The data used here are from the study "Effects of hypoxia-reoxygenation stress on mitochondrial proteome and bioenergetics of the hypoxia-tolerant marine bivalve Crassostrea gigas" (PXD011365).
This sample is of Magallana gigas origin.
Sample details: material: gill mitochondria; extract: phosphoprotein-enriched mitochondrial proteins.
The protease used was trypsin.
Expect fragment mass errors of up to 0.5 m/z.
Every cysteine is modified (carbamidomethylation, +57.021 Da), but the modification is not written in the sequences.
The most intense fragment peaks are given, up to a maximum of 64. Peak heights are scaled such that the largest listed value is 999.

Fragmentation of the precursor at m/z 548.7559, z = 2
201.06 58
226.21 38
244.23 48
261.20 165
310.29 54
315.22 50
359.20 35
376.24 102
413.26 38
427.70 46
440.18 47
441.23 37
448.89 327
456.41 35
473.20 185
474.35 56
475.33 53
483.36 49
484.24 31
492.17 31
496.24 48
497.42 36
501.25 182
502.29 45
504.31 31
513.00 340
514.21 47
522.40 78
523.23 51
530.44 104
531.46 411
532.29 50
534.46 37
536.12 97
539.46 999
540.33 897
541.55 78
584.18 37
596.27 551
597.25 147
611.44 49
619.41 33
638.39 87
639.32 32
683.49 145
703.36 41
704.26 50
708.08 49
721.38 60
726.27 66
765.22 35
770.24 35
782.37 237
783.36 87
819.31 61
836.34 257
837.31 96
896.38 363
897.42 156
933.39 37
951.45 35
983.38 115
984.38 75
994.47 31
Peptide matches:
  LSNWGYDNK	99%
Modified residues: none
Elemental formula: C49H69N13O16
Error: -1.2 ppm
Matched intensity: 42%
Bond coverage: 6 of 8
Residues the ladder does not order: G5-Y6, N8-K9
Peak identities: 596.27 -> y5; 896.38 -> y7; 448.89 -> y7 2+; 836.34 -> b7; 782.37 -> y6; 501.25 -> b4; 261.20 -> y2; 897.42 -> y7 13C; 597.25 -> y5 13C; 983.38 -> y8; 376.24 -> y3; 837.31 -> b7 13C; 783.36 -> y6 13C; 984.38 -> y8 13C; 819.31 -> b7-NH3; 721.38 -> b6; 201.06 -> b2; 704.26 -> b6-NH3; 315.22 -> b3; 244.23 -> y2-NH3; 502.29 -> b4 13C; 703.36 -> b6-H2O; 933.39 -> b8-NH3; 359.20 -> y3-NH3; 492.17 -> y8 2+